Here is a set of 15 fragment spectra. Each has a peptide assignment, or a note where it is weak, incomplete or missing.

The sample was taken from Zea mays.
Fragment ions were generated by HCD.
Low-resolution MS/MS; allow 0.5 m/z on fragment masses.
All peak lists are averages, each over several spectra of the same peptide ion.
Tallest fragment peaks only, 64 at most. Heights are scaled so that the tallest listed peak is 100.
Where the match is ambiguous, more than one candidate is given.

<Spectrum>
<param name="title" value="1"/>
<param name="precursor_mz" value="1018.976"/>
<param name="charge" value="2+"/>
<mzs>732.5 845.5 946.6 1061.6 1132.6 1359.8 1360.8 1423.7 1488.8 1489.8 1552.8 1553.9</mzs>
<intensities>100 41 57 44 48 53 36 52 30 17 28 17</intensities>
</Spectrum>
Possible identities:
1. EELLESGM[Oxidation]ADTLGVSADQR: highly likely
Cleavages seen: 7 of 18; Order taken from the database: E1-L4, S6-M8, G13-R19
Assigned peaks: y7 = 732.5 | y8 = 845.5 | y9 = 946.6 | y10 = 1061.6 | y11 = 1132.6 | y14 = 1423.7 | y15 = 1552.8 | y15 iso1 = 1553.9

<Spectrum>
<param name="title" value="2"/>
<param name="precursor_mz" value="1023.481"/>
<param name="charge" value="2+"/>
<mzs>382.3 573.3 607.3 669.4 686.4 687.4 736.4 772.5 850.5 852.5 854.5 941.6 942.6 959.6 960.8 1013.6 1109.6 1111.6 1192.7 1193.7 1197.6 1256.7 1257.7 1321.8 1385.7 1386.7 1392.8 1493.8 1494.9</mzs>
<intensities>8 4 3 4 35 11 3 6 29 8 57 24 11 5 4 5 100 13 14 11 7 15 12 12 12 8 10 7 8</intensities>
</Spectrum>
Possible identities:
1. ASASTATAEM[Oxidation]PASPAPAQAGSR: highly likely
Cleavages seen: 6 of 21; Order taken from the database: A1-A8, P11-A12, P14-A15, P16-R22
Assigned peaks: b7-17 = 573.3 | y7-17 = 669.4 | y7 = 686.4 | y7 iso1 = 687.4 | b9-18 = 772.5 | y9 = 854.5 | y10 = 941.6 | y10 iso1 = 942.6 | y12 = 1109.6 | b13 = 1192.7 | b13 iso1 = 1193.7 | y13 = 1256.7 | y13 iso1 = 1257.7 | y14 = 1385.7 | y14 iso1 = 1386.7

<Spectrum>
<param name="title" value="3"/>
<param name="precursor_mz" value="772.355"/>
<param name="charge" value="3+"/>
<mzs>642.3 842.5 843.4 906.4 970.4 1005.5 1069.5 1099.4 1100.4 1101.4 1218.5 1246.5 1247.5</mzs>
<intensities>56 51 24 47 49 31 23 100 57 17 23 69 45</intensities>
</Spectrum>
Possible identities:
1. DRPEIEDDEFYSLDLVGM[Oxidation]R: highly likely
Cleavages seen: 4 of 18; Order taken from the database: D1-D8, S12-R19
Assigned peaks: y8 = 906.4 | b8 = 970.4 | y9 = 1069.5 | b9 = 1099.4 | b9 iso1 = 1100.4 | a10 = 1218.5 | b10 = 1246.5 | b10 iso1 = 1247.5

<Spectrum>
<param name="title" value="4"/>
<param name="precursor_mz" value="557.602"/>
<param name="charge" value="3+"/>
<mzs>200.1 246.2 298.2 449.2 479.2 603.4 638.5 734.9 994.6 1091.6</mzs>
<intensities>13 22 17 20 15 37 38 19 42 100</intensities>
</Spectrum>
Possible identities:
1. AMVM[Oxidation]MPNQNLAHAAR: more likely than not
2. AMVMM[Oxidation]PNQNLAHAAR: less likely
3. AM[Oxidation]VMMPNQNLAHAAR: less likely
Assigned peaks for the leading candidate: y2 = 246.2 | b4 = 449.2 | y6 = 638.5 | y13^2+ = 734.9 | y9 = 994.6 | y10 = 1091.6

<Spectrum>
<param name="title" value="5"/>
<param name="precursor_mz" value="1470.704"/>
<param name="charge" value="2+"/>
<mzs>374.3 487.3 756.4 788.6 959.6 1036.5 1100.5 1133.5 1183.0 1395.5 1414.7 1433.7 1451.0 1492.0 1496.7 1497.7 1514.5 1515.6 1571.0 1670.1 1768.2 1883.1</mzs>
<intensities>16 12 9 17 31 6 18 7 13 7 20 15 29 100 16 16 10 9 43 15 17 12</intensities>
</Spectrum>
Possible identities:
1. AATAM[Oxidation]DHDGGDDVVTPGELLGNSLTLAAGR: about even
Assigned peaks: y4 = 374.3 | y5 = 487.3 | y8 = 788.6 | y10 = 959.6 | y24^2+ = 1183.0 | y15-18 = 1451.0 | y18 = 1768.2 | y19 = 1883.1

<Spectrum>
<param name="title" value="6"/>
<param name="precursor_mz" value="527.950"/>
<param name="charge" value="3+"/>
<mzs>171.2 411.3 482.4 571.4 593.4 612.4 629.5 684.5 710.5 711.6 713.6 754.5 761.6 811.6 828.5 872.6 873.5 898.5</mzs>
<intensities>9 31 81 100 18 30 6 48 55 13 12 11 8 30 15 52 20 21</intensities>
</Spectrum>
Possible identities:
1. DRLGEISTVEAVHR: highly likely
Cleavages seen: 6 of 13; Order taken from the database: D1-E5, V9-E10, V12-R14
Assigned peaks: y3 = 411.3 | y4 = 482.4 | b5 = 571.4 | y5-18 = 593.4 | b6 = 684.5 | y6 = 710.5 | y6 iso1 = 711.6 | b7-17 = 754.5 | y7 = 811.6 | b8 = 872.6 | b8 iso1 = 873.5 | y8 = 898.5

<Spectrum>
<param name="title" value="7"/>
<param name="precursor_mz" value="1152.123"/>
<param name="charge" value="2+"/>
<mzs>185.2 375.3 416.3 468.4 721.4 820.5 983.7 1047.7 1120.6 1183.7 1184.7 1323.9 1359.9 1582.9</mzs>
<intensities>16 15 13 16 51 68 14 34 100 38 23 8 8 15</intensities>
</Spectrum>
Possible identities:
1. AHEIQAAVLLHPSFVTVDDIK: highly likely
Cleavages seen: 5 of 20; Order taken from the database: A1-E3, I4-A7, L9-H11, P12-D18, D19-K21
Assigned peaks: y3 = 375.3 | b7 = 721.4 | b8 = 820.5 | y18^2+ = 983.7 | y10 = 1120.6 | b11 = 1183.7 | b11 iso1 = 1184.7 | y14 = 1582.9

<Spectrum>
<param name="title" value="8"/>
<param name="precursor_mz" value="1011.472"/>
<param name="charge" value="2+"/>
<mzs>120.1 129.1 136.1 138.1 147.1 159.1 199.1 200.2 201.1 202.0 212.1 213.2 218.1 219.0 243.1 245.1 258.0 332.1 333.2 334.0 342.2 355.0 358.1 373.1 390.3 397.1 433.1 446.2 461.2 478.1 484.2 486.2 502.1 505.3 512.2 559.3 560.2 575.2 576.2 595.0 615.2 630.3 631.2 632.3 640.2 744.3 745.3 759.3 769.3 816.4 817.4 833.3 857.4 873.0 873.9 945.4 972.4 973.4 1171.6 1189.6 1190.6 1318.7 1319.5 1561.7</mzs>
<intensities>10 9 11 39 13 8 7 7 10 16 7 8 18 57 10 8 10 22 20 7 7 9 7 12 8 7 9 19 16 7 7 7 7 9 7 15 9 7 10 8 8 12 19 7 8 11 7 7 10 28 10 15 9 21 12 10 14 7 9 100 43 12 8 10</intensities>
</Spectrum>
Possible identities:
1. AM[Oxidation]IEDQEPFEGEALLDAK: almost certain
Cleavages seen: 15 of 17; Order taken from the database: A1-M2, P8-F9
Assigned peaks: immonium F = 120.1 | y1-18 = 129.1 | y1 = 147.1 | y2-17 or b2-18 = 201.1 | b2-17 = 202.0 | y2 = 218.1 | b2 = 219.0 | b3 = 332.1 | y3 = 333.2 | a4 = 433.1 | y4 = 446.2 | b4 = 461.2 | y5 = 559.3 | b5 = 576.2 | y6 = 630.3 | y7 = 759.3 | y8 = 816.4 | y8 iso1 = 817.4 | b7 = 833.3 | y9 = 945.4 | y11-18 = 1171.6 | y11 = 1189.6 | y11 iso1 = 1190.6 | y12 = 1318.7 | y12 iso1 = 1319.5 | y14 = 1561.7

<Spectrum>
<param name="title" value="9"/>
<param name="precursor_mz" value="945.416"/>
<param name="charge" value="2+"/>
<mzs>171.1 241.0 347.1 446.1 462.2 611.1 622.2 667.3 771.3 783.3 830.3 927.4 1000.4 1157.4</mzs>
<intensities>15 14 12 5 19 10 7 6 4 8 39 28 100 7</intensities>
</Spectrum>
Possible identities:
1. EEDGTDDKPVAAAEDEAK: highly likely
Cleavages seen: 5 of 17; Order taken from the database: E1-D6, D7-K8, P9-A11, A12-E14, E16-K18
Assigned peaks: b2-18 = 241.0 | y3 = 347.1 | y4 = 462.2 | y12^2+ = 622.2 | y10 = 1000.4 | b11 = 1157.4

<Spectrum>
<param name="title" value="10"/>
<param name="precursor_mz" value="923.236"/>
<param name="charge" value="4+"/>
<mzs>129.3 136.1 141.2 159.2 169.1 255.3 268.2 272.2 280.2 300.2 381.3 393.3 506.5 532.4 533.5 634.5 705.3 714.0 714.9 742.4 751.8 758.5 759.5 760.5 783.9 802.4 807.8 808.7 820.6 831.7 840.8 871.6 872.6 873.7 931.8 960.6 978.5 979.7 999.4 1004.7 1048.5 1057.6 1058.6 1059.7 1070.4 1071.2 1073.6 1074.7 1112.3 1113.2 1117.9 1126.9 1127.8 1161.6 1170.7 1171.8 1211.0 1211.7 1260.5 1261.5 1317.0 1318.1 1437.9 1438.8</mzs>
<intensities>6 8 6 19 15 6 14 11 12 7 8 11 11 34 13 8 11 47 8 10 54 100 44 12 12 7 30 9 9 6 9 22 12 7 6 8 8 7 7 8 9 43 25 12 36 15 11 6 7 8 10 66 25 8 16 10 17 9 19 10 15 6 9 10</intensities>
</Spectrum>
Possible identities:
1. AAHLLQADGTIPIHHAGASYN[Deamidated]LPAVIWLPEPYPR: almost certain
Cleavages seen: 16 of 33; Order taken from the database: A1-H3, A7-D8, G9-H14, H15-S19, Y20-N21, P23-A24, P29-E30, P31-Y32, P33-R34
Assigned peaks: immonium Y = 136.1 | immonium W = 159.2 | y2-17 = 255.3 | y2 = 272.2 | b3 = 280.2 | b4 = 393.3 | b5 = 506.5 | y4 = 532.4 | y4 iso1 = 533.5 | b6 = 634.5 | b21^3+ = 714.0 | y20^3+ or b22^3+ = 751.8 | y6 = 758.5 | y6 iso1 = 759.5 | b24^3+ = 807.8 | b8 = 820.6 | y7 = 871.6 | y7 iso1 = 872.6 | b19^2+ = 931.8 | b10-18 = 960.6 | y8 = 1057.6 | y8 iso1 = 1058.6 | b21^2+ = 1070.4 | b11-18 = 1073.6 | y20^2+ = 1126.9 | y9 = 1170.7 | y9 iso1 = 1171.8 | y12 = 1437.9 | b14 = 1438.8

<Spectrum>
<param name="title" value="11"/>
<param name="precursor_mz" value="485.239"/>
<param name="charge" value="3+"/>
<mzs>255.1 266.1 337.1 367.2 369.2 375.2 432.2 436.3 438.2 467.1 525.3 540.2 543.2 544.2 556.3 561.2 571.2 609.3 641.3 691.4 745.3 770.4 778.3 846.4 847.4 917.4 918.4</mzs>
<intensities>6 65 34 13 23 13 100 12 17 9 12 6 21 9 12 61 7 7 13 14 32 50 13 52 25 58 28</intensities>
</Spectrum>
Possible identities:
1. DGVAGHATSPEGTVR: almost certain
Cleavages seen: 7 of 14; Order taken from the database: D1-A4, G5-H6, S9-P10, T13-R15
Assigned peaks: b3-17 = 255.1 | y3 = 375.2 | y4 = 432.2 | b10-18^2+ = 438.2 | b12^2+ = 540.2 | y5-18 = 543.2 | y11^2+ = 556.3 | y5 = 561.2 | y13^2+ or y6-17 = 641.3 | b8-18 = 691.4 | y7 = 745.3 | b9-18 = 778.3 | y8 = 846.4 | y8 iso1 = 847.4 | y9 = 917.4 | y9 iso1 = 918.4

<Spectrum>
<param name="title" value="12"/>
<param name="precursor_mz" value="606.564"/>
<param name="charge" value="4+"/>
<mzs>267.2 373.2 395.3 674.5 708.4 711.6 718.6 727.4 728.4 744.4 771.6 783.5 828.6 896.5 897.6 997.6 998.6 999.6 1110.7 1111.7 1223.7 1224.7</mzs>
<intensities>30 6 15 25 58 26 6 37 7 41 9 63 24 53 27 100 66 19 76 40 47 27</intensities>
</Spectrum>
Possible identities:
1. EHAFATSPYPVILTLEDHLNR: highly likely
Cleavages seen: 7 of 20; Order taken from the database: E1-H2, A3-S7, P8-V11, E16-R21
Assigned peaks: b2 = 267.2 | b7 = 744.4 | y6 = 783.5 | y7 = 896.5 | y7 iso1 = 897.6 | y8 = 997.6 | y8 iso1 = 998.6 | y9 = 1110.7 | y9 iso1 = 1111.7 | y10 = 1223.7 | y10 iso1 = 1224.7

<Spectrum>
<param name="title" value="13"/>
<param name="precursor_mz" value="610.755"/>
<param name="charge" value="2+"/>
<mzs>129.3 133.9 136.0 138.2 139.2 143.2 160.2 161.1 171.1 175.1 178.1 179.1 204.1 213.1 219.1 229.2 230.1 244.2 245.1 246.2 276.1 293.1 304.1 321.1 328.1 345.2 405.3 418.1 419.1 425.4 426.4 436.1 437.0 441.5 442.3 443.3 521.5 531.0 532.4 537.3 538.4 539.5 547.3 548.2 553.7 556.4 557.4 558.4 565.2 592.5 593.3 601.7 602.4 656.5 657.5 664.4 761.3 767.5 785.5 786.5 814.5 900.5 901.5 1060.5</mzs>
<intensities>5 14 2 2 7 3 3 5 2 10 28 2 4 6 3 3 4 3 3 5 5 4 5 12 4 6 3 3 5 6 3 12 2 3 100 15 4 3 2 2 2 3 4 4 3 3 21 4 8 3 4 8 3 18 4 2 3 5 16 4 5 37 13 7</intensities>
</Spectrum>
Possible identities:
1. C[Carbamidomethyl]C[Carbamidomethyl]DEVDPVAR: almost certain
Cleavages seen: 9 of 9; Order taken from the database: none
Assigned peaks: y1 = 175.1 | y2-17 = 229.2 | y2 = 246.2 | a2 = 293.1 | b2 = 321.1 | y3 = 345.2 | b3-18 = 418.1 | b3 = 436.1 | b3 iso1 = 437.0 | y4 = 442.3 | y4 iso1 = 443.3 | a4 = 537.3 | b4-18 = 547.3 | y5 = 557.4 | y5 iso1 = 558.4 | b4 = 565.2 | y6 = 656.5 | y6 iso1 = 657.5 | b5 = 664.4 | b6-18 = 761.3 | y7-18 = 767.5 | y7 = 785.5 | y7 iso1 = 786.5 | y8 = 900.5 | y8 iso1 = 901.5 | y9 = 1060.5

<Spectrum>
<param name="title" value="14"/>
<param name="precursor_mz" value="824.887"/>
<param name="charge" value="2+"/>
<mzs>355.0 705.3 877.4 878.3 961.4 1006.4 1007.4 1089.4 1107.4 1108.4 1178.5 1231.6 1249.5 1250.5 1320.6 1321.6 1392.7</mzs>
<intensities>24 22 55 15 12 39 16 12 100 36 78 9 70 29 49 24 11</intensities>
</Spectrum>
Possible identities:
1. DAAAAAATEGDEKTEAK: highly likely
Cleavages seen: 7 of 16; Order taken from the database: D1-A4, G10-D11, E12-K17
Assigned peaks: y6 = 705.3 | y8 = 877.4 | y8 iso1 = 878.3 | y9 = 1006.4 | y9 iso1 = 1007.4 | y10-18 = 1089.4 | y10 = 1107.4 | y10 iso1 = 1108.4 | y11 = 1178.5 | y12-18 = 1231.6 | y12 = 1249.5 | y12 iso1 = 1250.5 | y13 = 1320.6 | y13 iso1 = 1321.6

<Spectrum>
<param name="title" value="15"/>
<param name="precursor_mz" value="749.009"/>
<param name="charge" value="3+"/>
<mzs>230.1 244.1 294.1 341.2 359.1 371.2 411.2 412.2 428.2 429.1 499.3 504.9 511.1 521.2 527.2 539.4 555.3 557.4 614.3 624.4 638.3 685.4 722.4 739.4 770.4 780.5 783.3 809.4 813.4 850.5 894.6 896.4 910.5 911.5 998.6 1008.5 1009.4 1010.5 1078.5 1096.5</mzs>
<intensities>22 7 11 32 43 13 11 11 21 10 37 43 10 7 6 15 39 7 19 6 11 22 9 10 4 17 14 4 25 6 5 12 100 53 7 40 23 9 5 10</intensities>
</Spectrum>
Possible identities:
1. AAVEPDQSPITQPGAADAS[Phospho]PSR: highly likely
Cleavages seen: 4 of 21; Order taken from the database: A1-E4, P5-T11, Q12-A15, A16-S19, P20-R22
Assigned peaks: y2-18 = 244.1 | y3-18 = 341.2 | y3 = 359.1 | b4 = 371.2 | y4-98 = 428.2 | y5-98 = 499.3 | y10^2+ or b10^2+ = 504.9 | b11^2+ = 555.3 | y6-98 = 614.3 | y7-98 = 685.4 | a8 = 770.4 | y7 = 783.3 | y9-98 = 813.4 | y10-98 = 910.5 | y10-98 iso1 = 911.5 | b10 or y10 = 1008.5 | y21-18^2+ = 1078.5